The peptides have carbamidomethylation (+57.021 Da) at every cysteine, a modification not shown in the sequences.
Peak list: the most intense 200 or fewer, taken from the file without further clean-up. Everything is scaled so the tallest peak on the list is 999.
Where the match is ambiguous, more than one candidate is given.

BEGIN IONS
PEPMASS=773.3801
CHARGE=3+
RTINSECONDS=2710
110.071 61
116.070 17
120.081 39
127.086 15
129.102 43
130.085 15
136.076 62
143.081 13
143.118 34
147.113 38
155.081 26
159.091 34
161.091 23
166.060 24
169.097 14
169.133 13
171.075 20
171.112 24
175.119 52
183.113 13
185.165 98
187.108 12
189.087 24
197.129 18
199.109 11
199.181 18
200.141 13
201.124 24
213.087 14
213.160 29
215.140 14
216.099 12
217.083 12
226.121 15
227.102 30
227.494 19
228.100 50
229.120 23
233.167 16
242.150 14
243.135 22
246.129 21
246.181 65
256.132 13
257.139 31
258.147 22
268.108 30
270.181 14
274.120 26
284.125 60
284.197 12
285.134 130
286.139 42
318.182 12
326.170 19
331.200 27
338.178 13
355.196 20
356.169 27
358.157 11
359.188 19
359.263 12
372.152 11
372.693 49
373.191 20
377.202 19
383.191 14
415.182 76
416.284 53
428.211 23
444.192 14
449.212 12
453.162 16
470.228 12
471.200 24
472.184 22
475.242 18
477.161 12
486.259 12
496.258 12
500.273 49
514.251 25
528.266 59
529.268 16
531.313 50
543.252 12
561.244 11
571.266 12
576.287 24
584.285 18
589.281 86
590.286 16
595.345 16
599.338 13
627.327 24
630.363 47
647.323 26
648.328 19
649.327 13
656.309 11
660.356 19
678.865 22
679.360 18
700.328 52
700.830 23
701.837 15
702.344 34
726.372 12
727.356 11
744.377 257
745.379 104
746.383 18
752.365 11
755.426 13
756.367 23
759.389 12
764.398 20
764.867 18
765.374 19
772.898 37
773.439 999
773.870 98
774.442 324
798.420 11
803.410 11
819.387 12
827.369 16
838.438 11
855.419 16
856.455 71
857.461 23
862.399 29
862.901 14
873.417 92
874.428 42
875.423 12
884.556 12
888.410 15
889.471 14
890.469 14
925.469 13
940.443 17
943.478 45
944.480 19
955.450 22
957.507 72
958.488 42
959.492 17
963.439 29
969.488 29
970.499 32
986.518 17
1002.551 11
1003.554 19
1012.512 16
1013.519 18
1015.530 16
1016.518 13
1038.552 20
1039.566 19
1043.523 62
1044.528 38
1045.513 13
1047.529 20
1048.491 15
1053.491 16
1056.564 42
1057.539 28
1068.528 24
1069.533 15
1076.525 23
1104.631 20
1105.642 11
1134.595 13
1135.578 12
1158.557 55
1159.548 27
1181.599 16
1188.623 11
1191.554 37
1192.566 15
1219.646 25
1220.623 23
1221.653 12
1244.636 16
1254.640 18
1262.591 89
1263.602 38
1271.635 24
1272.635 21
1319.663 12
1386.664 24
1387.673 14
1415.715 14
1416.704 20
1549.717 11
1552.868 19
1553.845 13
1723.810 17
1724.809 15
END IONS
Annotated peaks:
175.119  y1
338.178  y2
475.242  y3
576.287  y4
647.323  y5
744.377  y6
372.693  y6^2+
873.417  y7
986.518  y8
1043.523  y9
1158.557  y10
1271.635  y11
1386.664  y12
1549.717  y13
1723.810  y15
862.399  y15^2+
1053.491  y19^2+
213.160  b2
270.181  b3
595.345  b6
726.372  y6-H2O
727.356  y6-NH3
855.419  y7-H2O
428.211  y7-H2O^2+
969.488  y8-NH3
571.266  y10-NH3^2+
627.327  y11-H2O^2+
185.165  a2
284.125  GPE internal
286.139  LDG internal
326.170  PEV internal
383.191  GPEV internal
415.182  DGLE internal
453.162  SSYD internal
110.071  imm(H)
136.076  imm(Y)
648.328  y5 isotope
649.327  y5 2nd isotope
745.379  y6 isotope
746.383  y6 2nd isotope
862.901  y15^2+ isotope
874.428  y7 isotope
970.499  y8-NH3 isotope
1044.528  y9 isotope
1272.635  y11 isotope
1387.673  y12 isotope
1724.809  y15 isotope
Proposed peptide: VLGPEVSSYDLDGLEPATHYR
Conf.: 99%
Monoisotopic mass: 2317.1226 Da | Matched intensity: 26% | Bonds covered: 16 of 20 | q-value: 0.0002 | From protein: Collagen alpha-1(VII) chain (COL7A1, A0AAA9TK71) | Residues: 908-928 | Precursor neutral mass: 2317.118 Da | Residues the ladder does not order: V1-L2, P4-V6
Probable second peptide in the scan: STGLILDSGATHTTAIPVHDGYVLQQGIVK, 4+, precursor 773.67. Ions: y1 147.113, b2 189.087, y2 246.181, y3 359.263, y4 416.284, y8 884.556, b11 1016.518, b13 1254.640

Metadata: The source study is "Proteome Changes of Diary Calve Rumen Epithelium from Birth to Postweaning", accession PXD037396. Taxon: Bos taurus. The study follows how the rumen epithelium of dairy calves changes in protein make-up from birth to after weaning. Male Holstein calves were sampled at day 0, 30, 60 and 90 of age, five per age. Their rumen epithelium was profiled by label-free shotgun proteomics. Sample details: strain: Holstein; material: rumen epithelium. Digestion enzyme: trypsin. Mass spectrometer Q Exactive HF, fragmentation HCD.